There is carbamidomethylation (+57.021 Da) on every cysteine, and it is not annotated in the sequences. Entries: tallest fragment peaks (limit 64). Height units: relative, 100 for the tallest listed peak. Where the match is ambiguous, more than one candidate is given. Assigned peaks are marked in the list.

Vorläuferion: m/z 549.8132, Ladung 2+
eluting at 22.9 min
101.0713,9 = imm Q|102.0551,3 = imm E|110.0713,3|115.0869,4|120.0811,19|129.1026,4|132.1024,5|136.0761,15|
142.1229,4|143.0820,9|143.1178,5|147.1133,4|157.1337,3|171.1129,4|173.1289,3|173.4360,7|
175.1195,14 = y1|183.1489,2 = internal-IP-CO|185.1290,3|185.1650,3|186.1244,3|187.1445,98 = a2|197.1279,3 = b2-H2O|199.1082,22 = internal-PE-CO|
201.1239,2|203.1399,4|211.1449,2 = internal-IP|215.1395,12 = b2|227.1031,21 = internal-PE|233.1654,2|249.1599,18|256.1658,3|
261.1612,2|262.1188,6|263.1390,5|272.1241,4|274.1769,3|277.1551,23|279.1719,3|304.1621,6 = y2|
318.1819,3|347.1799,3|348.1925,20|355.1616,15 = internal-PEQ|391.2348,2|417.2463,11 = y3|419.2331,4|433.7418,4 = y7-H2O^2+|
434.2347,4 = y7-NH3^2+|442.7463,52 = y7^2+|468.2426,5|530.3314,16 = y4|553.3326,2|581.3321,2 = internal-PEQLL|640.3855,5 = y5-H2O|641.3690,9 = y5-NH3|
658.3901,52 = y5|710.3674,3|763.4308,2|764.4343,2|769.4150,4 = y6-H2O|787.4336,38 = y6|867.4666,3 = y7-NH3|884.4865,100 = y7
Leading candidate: TIPEQLLER
Confidence: near certain, 99%
Mods: none; Elemental formula: C48H83N13O16; Theoretical neutral mass: 1097.6081 Da; Bond coverage: 7 of 8; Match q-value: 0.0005; From protein: Coatomer subunit gamma (At4g34450, Q0WW26); Precursor neutral mass: 1097.612 Da; Order not shown by the fragments: T1-I2

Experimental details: Sampled organism(s): Arabidopsis thaliana. RNA polymerase V was affinity purified from an Arabidopsis thaliana T87 cell line stably expressing FLAG-tagged NRPE1 and analysed by LC-MS/MS to confirm its subunit composition, supporting a cryo-EM structure of the Pol V elongation complex bound to KTF1. A single run was acquired. Experimental condition: strain: T87 cell line; material: cultured cells; genotype: stably expressing 3xFLAG-10xHis-NRPE1 and GFP; extract: anti-FLAG affinity purified Pol V complex; medium: JPL3 medium. Proteins were subjected to digestion with trypsin. The measurements used Q Exactive as the mass spectrometer and HCD for fragmentation.